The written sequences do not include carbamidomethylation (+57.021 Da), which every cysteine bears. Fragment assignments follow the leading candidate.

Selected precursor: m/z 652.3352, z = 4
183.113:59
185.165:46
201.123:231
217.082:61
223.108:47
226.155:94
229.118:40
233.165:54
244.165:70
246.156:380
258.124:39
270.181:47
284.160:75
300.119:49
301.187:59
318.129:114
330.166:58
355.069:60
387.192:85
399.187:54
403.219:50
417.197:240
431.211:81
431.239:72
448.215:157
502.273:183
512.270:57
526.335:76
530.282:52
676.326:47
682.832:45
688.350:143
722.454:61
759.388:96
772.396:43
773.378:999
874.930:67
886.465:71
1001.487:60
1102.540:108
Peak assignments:
| m/z | ion |
|---|---|
| 431.239 | y4+ |
| 502.273 | y5+ +A |
| 688.350 | y6+ +W |
| 759.388 | y7+ +A |
| 772.396 | y22+++ |
| 874.930 | b16++ |
Sequence: KYEEIGGIVHTHSPEAVAWAQAGR 90%
Modifications: none
Explained intensity: 14%
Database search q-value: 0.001
Taxon: Roseburia intestinalis
Observed mass: 2605.312 Da

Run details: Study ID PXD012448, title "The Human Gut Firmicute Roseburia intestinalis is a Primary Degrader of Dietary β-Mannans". The sample is from Roseburia intestinalis L1-82. Sample details: strain: L1-82; genome: PRJNA30005; medium: YCFA with 0.5% glucose; time: mid-exponential phase. The sample was digested using trypsin. The instrument was Q Exactive, and the fragmentation method was HCD.